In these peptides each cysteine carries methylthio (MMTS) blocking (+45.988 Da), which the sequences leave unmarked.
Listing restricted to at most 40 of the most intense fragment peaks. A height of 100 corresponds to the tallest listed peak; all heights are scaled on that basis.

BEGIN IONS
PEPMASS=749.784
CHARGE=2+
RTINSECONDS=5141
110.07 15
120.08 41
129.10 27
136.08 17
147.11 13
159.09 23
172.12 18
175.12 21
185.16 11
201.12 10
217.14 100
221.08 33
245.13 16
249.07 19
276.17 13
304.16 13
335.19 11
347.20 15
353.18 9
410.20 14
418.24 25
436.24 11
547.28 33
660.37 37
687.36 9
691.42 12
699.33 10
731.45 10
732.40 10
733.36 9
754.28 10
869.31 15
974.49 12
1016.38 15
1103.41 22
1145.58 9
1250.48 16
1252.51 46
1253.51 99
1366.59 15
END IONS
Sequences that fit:
* CVFSFDSNCQEK [99%]
Chemical formula: C61H91N15O21S4; Monoisotopic mass: 1497.5397 Da; Intensity explained: 24%; Neutral mass: 1497.553 Da
Labelled peaks: immonium F = 120.08, a2 = 221.08, y1-H2O = 129.10, y9 = 1103.41, b2 = 249.07, y10 = 1250.48, y7 = 869.31, y8 = 1016.38, y1 = 147.11, y6 = 754.28

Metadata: The sample was sourced from Rattus norvegicus. Conditions of this sample: strain: BXH6 recombinant inbred; material: liver; genotype: wild type. Enzymatic digestion was performed using trypsin. Tandem mass spectra were obtained on Orbitrap Exploris 480 by means of HCD fragmentation.